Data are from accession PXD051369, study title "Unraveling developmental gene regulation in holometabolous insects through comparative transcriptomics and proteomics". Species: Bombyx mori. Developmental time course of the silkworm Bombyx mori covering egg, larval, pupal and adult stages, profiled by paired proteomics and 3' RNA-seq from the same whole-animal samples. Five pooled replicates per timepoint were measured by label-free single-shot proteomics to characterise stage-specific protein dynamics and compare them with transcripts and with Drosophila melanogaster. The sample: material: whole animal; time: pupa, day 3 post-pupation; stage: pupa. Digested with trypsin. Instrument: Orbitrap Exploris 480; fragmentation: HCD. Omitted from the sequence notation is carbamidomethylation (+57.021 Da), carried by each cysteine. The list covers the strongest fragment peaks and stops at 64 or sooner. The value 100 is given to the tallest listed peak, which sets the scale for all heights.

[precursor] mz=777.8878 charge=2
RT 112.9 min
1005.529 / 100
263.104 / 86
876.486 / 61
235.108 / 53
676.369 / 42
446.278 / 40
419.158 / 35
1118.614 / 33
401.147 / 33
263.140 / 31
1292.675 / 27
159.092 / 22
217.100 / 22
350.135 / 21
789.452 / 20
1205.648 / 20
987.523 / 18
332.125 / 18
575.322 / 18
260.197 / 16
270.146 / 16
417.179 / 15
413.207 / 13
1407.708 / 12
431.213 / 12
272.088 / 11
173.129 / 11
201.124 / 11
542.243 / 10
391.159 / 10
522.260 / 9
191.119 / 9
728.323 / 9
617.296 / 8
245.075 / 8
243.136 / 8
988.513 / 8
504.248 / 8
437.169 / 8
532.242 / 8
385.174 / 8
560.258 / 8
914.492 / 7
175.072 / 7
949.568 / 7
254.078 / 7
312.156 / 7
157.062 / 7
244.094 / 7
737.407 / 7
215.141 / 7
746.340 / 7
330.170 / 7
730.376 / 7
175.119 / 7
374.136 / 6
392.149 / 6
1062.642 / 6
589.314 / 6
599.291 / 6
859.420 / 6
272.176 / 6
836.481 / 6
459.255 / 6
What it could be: {"FDSSIESITEWLK": 0.99}
PTMs: none
Bond coverage: 11 of 12
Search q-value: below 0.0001
Matched peaks:
1005.529 / 100 <y_8>
263.104 / 86 <b_2>
876.486 / 61 <y_7>
235.108 / 53 <a_2>
676.369 / 42 <y_5>
446.278 / 40 <y_3>
419.158 / 35 <b_4-H2O>
1118.614 / 33 <y_9>
401.147 / 33 <none>
263.140 / 31 <none>
1292.675 / 27 <y_11>
159.092 / 22 <imm(W)>
217.100 / 22 <none>
350.135 / 21 <b_3>
789.452 / 20 <y_6>
1205.648 / 20 <y_10>
987.523 / 18 <y_8-H2O>
332.125 / 18 <b_3-H2O>
575.322 / 18 <y_4>
260.197 / 16 <y_2>
270.146 / 16 <none>
417.179 / 15 <internal TEW>
413.207 / 13 <none>
1407.708 / 12 <y_12>
431.213 / 12 <internal ESIT>
272.088 / 11 <none>
173.129 / 11 <internal SI-CO>
201.124 / 11 <internal SI>
542.243 / 10 <none>
391.159 / 10 <none>
522.260 / 9 <none>
191.119 / 9 <none>
728.323 / 9 <none>
617.296 / 8 <none>
245.075 / 8 <none>
243.136 / 8 <internal IE>
988.513 / 8 <none>
504.248 / 8 <none>
437.169 / 8 <b_4>
532.242 / 8 <b_5-H2O>
385.174 / 8 <none>
560.258 / 8 <none>
914.492 / 7 <none>
175.072 / 7 <internal SS>
949.568 / 7 <none>
254.078 / 7 <none>
312.156 / 7 <none>
157.062 / 7 <internal SS-H2O>
244.094 / 7 <none>
737.407 / 7 <none>
215.141 / 7 <internal IT>
746.340 / 7 <none>
330.170 / 7 <none>
730.376 / 7 <none>
175.119 / 7 <none>
374.136 / 6 <none>
392.149 / 6 <none>
1062.642 / 6 <none>
589.314 / 6 <none>
599.291 / 6 <none>
859.420 / 6 <none>
272.176 / 6 <none>
836.481 / 6 <none>
459.255 / 6 <none>